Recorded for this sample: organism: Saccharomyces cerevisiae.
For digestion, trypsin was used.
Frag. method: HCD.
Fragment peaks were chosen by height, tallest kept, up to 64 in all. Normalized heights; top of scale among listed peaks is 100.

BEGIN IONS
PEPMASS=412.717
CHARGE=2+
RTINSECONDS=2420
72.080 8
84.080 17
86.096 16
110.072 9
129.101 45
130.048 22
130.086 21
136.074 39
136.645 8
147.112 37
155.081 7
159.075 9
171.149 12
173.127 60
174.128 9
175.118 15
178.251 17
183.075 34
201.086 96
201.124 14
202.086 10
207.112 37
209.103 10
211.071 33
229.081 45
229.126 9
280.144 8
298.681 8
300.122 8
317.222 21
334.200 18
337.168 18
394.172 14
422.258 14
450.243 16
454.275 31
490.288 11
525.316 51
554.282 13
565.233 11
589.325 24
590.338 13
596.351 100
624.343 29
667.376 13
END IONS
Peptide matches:
- [+42.0106]-DAAAHGLK | 80%
Measured neutral mass: 823.419 Da
Ions assigned: 147.11 = y1+ | 317.22 = y3+ | 454.28 = y4+ | 525.32 = y5+ | 596.35 = y6+ | 298.68 = y6++ | 667.38 = y7+ | 334.20 = y7++ | 229.08 = b2+ | 300.12 = b3+ | 565.23 = b6+ | 129.10 = y1-H2O+ | 130.09 = y1-NH3+ | 211.07 = b2-H2O+ | 130.05 = a1+ | 201.09 = a2+ | 209.10 = AH internal | 84.08 = K-NH3 immonium | 86.10 = L/I immonium | 110.07 = H immonium